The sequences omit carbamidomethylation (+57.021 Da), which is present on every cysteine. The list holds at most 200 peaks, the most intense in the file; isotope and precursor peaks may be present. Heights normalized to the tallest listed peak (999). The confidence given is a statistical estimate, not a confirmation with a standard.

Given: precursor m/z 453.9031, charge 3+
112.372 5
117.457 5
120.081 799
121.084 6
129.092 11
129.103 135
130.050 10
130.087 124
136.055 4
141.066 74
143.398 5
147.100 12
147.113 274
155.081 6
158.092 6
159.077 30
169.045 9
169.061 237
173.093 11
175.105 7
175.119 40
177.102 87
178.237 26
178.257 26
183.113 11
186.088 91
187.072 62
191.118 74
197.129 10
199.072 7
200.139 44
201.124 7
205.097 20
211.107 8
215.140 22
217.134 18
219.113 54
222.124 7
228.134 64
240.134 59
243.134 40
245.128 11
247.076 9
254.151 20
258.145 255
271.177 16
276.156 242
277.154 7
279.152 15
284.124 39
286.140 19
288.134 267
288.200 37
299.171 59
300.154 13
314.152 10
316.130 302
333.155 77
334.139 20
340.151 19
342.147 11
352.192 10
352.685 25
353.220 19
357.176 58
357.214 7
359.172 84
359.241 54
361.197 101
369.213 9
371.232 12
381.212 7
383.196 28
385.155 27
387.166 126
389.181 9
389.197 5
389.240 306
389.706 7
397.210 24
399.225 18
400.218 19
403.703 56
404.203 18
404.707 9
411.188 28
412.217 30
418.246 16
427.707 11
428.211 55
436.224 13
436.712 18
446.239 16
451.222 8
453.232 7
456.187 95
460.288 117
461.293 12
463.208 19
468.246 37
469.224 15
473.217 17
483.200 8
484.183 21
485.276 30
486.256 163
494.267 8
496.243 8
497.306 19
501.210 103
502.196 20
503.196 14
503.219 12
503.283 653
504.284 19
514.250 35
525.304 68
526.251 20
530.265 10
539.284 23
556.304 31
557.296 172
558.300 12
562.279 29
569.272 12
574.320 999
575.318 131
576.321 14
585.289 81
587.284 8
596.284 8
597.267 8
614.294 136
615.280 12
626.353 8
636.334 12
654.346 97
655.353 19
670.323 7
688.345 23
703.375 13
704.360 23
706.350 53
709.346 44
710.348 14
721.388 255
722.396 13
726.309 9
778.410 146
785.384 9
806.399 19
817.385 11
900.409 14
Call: KPGEIEMDTAIR
Confidence: 90%
Competing matches: none found
Formula: C57H98N16O20S
Calculated monoisotopic mass: 1358.6864 Da
Error: +0.8 ppm
Share of listed intensity explained: 7%
Cleavages seen: 8 of 11
Protein match: Pyruvate kinase C-terminal domain-containing protein (Moth_2514, Q2RFJ3)
Position in protein: 64-75
Precursor neutral mass: 1358.687 Da
Residues the ladder does not order: K1-E4
Fragment ions:
y1-NH3+	158.092
y1+	175.119
b5-H2O++	254.151
y2-NH3+	271.177
y5-H2O++	279.152
y2+	288.200
y3+	359.241
b4+	412.217
y4+	460.288
y4+ 13C	461.293
a5+	497.306
b5+	525.304
y9-H2O++	530.265
a6+	626.353
b6-H2O+	636.334
b6+	654.346
b6+ 13C	655.353
y6-H2O+	688.345
y6+	706.350
b7+	785.384
y7-H2O+	817.385
b8+	900.409
Likely interfering peptide: EGFANLEK (2+), giving y1+ 147.113, b2+ 187.072, y2+ 276.156, b3+ 334.139, y3+ 389.240, y4+ 503.283, y5+ 574.320, y6+ 721.388, y7+ 778.410

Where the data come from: The sample was obtained from Moorella thermoacetica ATCC 39073. Sample details: strain: ATCC 39073. Peptides were produced with trypsin as the protease. The peptide ions were fragmented by HCD; the mass spectrometer was Orbitrap Fusion Lumos.